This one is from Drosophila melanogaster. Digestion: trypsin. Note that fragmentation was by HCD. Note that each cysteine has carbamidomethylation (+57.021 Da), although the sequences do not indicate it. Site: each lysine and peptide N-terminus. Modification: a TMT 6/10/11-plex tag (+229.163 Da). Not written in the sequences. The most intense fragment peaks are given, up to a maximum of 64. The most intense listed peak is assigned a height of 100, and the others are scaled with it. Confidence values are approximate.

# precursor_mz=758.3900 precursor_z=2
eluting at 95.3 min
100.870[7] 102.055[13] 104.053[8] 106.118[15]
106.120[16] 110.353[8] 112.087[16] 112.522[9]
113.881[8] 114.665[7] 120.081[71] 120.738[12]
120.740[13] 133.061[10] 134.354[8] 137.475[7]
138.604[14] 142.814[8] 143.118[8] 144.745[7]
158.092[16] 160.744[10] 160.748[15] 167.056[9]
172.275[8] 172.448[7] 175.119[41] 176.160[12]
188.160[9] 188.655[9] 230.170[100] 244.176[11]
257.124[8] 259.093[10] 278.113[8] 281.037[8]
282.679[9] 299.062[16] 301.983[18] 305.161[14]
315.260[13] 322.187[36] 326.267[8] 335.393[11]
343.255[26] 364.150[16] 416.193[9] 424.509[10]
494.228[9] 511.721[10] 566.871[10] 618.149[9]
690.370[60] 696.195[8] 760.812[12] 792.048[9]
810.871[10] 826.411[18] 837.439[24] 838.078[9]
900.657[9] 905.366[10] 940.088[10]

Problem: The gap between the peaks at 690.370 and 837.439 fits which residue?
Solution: With a residue mass of 147.068, phenylalanine (F) matches the gap of 147.069.

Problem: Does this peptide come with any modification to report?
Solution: None.

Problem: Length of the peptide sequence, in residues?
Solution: Residues: 10.

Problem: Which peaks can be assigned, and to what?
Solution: 102.06 immonium E, 104.05 immonium M, 112.09 immonium R-NH3, 120.08 immonium F, 158.09 y1-NH3, 175.12 y1, 230.17 whole tag, 305.16 y2-NH3, 315.26 a1, 322.19 y2, 343.26 b1, 364.15 TDF internal, 690.37 b4, 826.41 y6, 837.44 b5

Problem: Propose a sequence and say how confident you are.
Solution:
#1 LMTDFVEEFR (prob. 0.98)

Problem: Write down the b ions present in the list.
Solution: b1, b4 and b5.

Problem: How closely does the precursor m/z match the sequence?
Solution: With a calculated m/z of 758.3894, the error comes to +0.8 ppm.